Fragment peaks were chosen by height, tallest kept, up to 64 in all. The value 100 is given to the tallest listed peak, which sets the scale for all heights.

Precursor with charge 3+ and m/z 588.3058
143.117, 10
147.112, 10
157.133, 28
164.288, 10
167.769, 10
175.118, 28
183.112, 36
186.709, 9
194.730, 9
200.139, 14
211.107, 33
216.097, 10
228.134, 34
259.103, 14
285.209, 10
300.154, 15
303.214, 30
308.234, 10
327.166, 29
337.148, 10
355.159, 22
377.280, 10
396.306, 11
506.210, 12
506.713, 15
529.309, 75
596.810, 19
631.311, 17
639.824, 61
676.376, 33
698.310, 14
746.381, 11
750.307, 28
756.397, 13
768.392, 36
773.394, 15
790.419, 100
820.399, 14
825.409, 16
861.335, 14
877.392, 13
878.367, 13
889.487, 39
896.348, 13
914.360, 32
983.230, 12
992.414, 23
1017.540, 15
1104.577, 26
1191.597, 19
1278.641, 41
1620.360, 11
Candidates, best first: {"LNSGISSSQVNFPEKR": "confident, 99%"}
Elemental formula: C75H123N23O26; Error: -3.1 ppm; Intensity explained: 57%; Backbone bonds with an ion: 11 of 15; Observed mass: 1761.896 Da; Order not fixed by the main ion series: S3-I5, P13-E14
Identified fragments:
- y1, 175.118
- a2, 200.139
- b2-NH3, 211.107
- int(SQ), 216.097
- b2, 228.134
- int(NSG), 259.103
- y2, 303.214
- b4-NH3, 355.159
- y4, 529.309
- y11-NH3²⁺, 631.311
- y11²⁺, 639.824
- y5, 676.376
- y14²⁺, 768.392
- y6-NH3, 773.394
- y6, 790.419
- y15²⁺, 825.409
- y7, 889.487
- y8, 1017.540
- y9, 1104.577
- y11, 1278.641

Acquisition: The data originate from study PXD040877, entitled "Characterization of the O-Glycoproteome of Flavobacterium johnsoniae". The sample was obtained from Flavobacterium johnsoniae UW101. The sample was digested using trypsin. The instrument in this experiment was Orbitrap Fusion Lumos.